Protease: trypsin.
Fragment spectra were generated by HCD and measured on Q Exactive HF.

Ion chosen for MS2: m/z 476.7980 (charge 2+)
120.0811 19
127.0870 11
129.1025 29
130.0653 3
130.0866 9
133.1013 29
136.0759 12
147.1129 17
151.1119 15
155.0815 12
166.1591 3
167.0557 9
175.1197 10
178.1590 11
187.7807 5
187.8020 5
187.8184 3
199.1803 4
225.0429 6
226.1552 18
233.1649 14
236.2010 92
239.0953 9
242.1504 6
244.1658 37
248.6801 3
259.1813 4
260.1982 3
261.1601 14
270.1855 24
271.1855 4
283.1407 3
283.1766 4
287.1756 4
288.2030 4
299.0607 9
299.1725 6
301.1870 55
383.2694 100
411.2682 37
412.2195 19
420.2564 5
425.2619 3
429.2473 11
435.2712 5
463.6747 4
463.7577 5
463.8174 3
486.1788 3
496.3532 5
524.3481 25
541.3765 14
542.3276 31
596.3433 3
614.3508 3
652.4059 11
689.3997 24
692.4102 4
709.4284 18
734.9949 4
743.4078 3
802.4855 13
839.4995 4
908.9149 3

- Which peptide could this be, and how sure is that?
  IPLSLNAPK [95%]

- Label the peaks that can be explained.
  129.1025 y1-18; 130.0866 y1-17; 147.1129 y1; 226.1552 y2-18; 244.1658 y2; 283.1407 internal NAP; 299.1725 internal LNA; 383.2694 a4; 411.2682 b4; 412.2195 y4-17; 420.2564 y8^2+; 429.2473 y4; 496.3532 a5; 524.3481 b5; 542.3276 y5; 596.3433 internal PLSLNA; 692.4102 b7-17; 709.4284 b7; 839.4995 y8

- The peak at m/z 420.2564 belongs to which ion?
  The m/z 420.2564 peak is y8^2+, meaning the last 8 residues (PLSLNAPK), charge 2+.

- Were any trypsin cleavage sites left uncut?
  No missed cleavages.

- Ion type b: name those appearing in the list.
  b4, b5 and b7.

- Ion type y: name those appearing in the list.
  y1, y2, y4, y5 and y8.